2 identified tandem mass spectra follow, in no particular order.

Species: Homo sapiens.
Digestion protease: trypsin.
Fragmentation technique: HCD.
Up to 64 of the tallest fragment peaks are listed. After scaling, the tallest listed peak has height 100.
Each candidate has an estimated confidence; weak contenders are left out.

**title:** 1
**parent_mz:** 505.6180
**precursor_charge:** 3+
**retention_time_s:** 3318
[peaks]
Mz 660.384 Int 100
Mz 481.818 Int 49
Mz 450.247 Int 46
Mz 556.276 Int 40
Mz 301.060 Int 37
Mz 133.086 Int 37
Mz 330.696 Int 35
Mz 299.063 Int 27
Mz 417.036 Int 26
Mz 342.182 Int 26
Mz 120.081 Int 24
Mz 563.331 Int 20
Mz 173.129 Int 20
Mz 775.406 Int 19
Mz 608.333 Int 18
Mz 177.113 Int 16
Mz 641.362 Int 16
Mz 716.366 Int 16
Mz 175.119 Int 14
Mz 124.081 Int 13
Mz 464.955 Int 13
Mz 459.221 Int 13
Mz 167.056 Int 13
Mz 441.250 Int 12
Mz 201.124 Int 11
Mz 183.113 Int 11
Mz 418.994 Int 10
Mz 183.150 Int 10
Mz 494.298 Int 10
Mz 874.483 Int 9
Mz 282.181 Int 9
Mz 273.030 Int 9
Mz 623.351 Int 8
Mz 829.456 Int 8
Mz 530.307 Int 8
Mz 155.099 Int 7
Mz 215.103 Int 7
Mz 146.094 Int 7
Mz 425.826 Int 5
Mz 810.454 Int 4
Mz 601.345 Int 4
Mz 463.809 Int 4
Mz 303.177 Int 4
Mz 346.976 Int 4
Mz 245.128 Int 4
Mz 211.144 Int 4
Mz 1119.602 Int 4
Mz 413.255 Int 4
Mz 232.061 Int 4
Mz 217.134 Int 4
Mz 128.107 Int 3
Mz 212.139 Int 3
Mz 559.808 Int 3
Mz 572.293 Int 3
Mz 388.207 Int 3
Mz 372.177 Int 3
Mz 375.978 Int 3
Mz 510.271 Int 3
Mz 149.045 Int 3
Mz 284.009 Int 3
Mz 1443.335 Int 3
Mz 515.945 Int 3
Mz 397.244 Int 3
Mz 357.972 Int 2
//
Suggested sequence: VTVPPFVDPLFQR, 99%
Annotation:
120.081: Imm-F
173.129: a2
175.119: y1
183.113: b2-H2O
183.150: PL-CO internal
201.124: b2
211.144: PL internal
215.103: VD internal
217.134: PF-CO internal
245.128: PF internal
282.181: b3-H2O
303.177: y2
330.696: y5²⁺
342.182: PPF internal
388.207: y6²⁺
397.244: b4
441.250: VPPF internal
450.247: y3
459.221: PFVD internal
494.298: b5
556.276: PPFVD internal
559.808: y9²⁺
563.331: y4
608.333: y10²⁺
623.351: b6-H2O
641.362: b6
660.384: y5
775.406: y6
874.483: y7

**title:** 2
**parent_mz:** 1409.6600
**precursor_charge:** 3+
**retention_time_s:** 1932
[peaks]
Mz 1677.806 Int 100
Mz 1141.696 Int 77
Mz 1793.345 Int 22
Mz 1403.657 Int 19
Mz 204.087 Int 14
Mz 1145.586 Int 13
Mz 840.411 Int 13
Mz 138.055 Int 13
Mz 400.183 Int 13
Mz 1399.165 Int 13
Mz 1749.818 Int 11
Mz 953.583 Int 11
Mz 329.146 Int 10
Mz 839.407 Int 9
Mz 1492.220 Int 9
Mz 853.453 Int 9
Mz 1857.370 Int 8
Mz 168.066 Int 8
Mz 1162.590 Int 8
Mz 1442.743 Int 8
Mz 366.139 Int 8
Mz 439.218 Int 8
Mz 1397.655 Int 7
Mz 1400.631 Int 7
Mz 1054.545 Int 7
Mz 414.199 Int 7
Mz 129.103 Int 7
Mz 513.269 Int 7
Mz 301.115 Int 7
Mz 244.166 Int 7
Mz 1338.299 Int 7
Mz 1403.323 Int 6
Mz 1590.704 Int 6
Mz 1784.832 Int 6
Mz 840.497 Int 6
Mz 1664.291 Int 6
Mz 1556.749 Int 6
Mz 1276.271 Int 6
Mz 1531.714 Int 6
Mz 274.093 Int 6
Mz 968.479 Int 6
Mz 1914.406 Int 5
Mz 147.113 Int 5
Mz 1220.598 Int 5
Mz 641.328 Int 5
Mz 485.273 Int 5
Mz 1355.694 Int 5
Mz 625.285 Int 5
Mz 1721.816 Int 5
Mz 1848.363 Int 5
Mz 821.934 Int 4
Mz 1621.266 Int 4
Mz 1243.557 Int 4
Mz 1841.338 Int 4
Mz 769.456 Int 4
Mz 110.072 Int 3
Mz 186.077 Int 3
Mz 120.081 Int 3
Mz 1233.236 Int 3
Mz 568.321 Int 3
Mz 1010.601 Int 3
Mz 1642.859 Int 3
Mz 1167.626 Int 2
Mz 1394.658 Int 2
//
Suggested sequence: VDNALQSGNSQESVTEQDSKDSTYSLSSTLTLSKADYEK isolated at M+1, 90%
Annotation:
129.103: y1-H2O
147.113: y1
301.115: DNA internal
329.146: b3
400.183: b4
414.199: DNAL internal
439.218: y3
485.273: a5
513.269: b5
625.285: y5
641.328: b6
821.934: y15²⁺
840.411: y7
1054.545: y9
1162.590: y21²⁺
1167.626: y10
1243.557: b12
1399.165: y25²⁺
1403.323: precursor-H2O³⁺
1403.657: precursor-NH3³⁺
1442.743: y13
1492.220: y27²⁺
1556.749: y28²⁺
1642.859: y15
1664.291: y30²⁺
1749.818: y32²⁺
1784.832: y33-NH3²⁺
1793.345: y33²⁺
1848.363: y34-H2O²⁺
1857.370: y34²⁺